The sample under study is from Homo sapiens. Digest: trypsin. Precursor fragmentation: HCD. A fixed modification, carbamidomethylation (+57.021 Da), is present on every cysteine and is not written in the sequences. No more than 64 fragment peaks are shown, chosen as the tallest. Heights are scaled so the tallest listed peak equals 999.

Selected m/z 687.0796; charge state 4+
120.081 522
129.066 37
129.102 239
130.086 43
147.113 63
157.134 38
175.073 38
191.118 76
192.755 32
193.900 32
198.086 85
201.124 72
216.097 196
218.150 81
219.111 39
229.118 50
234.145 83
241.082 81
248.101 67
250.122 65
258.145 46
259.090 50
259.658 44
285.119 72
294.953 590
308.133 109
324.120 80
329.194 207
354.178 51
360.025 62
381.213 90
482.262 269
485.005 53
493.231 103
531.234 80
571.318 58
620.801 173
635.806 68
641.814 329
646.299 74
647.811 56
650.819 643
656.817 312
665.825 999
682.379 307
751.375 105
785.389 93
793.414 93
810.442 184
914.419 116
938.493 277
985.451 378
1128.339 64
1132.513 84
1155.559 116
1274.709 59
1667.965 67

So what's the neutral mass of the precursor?
Take the m/z, subtract 1.00728, multiply what remains by 4, and you get 2744.289 Da.

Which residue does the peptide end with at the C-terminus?
K, lysine.

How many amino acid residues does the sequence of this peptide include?
It contains 25 residues.

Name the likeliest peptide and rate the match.
LQREEEEAFASSQSSQGAQSLTFSK
Confidence: secure

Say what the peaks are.
120.081 imm. F, 129.102 y_1-H2O, 130.086 y_1-NH3, 147.113 y_1, 191.118 b_3-NH3^2, 234.145 y_2, 381.213 y_3, 482.262 y_4, 493.231 b_8^2, 682.379 y_6, 785.389 b_6, 793.414 y_7-NH3, 810.442 y_7, 914.419 b_7, 938.493 y_9, 985.451 b_8, 1132.513 b_9

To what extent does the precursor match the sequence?
We calculate m/z 687.0795, so the error is +0.1 ppm.